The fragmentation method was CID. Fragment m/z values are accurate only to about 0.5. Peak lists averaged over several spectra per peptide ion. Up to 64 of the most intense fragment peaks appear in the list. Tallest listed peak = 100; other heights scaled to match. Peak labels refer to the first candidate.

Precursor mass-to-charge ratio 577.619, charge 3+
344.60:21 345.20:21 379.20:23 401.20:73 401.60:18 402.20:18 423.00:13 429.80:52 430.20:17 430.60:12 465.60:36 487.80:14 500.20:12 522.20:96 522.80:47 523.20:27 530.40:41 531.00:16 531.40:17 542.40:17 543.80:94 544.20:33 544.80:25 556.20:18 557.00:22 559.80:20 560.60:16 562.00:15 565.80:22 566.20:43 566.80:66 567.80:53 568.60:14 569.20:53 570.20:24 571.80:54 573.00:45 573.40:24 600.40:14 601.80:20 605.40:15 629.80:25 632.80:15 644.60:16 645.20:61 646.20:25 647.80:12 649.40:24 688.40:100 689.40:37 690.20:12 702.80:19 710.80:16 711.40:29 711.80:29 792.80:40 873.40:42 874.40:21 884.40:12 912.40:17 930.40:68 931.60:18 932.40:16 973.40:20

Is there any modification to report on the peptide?
Yes, it has oxidation on M3.

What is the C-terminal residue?
Lysine, written K.

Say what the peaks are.
- b7 2+, 401.20
- b8 2+, 429.80
- y8 2+, 465.60
- b4-H2O, 500.20
- y9 2+, 522.20
- y4, 530.40
- b10 2+, 543.80
- b12 2+, 629.80
- y5, 645.20
- y5 13C, 646.20
- b6, 688.40
- b6 13C, 689.40
- b13 2+, 711.40
- b14 2+, 792.80
- y7, 873.40
- y7 13C, 874.40
- y8, 930.40
- y8 13C, 931.60
- b9, 973.40

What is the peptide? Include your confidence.
RVM[+15.9949]DAVIGDIDGYYK [99%]

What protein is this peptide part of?
Myoglobin (mb, Q6VN46), residues 127 to 141.